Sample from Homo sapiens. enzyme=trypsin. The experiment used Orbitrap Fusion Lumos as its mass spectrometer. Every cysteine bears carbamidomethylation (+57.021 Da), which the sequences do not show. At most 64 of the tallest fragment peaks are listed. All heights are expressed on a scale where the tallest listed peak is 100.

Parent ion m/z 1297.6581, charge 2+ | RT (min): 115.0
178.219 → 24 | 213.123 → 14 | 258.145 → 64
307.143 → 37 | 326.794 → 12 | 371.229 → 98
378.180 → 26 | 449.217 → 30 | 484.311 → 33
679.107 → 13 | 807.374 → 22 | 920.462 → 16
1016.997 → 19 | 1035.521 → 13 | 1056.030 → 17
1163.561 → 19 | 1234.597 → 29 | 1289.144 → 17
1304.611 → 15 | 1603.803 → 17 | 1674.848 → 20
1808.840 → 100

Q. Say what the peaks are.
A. b3 (258.145), y2 (307.143), b4 (371.229), y3 (378.180), y4 (449.217), b5 (484.311), y7 (807.374), y8 (920.462), b20++ (1016.997), y11 (1163.561), y12 (1234.597), prec-NH3++ (1289.144), b17 (1674.848), y17 (1808.840)

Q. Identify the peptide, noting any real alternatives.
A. {"SAVLISSKPGCFIAGADINMLAACK": "99%"}

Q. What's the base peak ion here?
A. The ion observed at m/z 1808.840 is y17. It represents the last 17 residues (PGCFIAGADINMLAACK), charge 1+.

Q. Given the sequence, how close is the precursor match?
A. Referenced to the computed m/z of 1297.6606, the error is -1.9 ppm.

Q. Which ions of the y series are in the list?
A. y2, y3, y4, y7, y8, y11, y12 and y17.

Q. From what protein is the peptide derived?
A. Trifunctional enzyme subunit alpha, mitochondrial (HADHA, P40939), residues 87 to 111.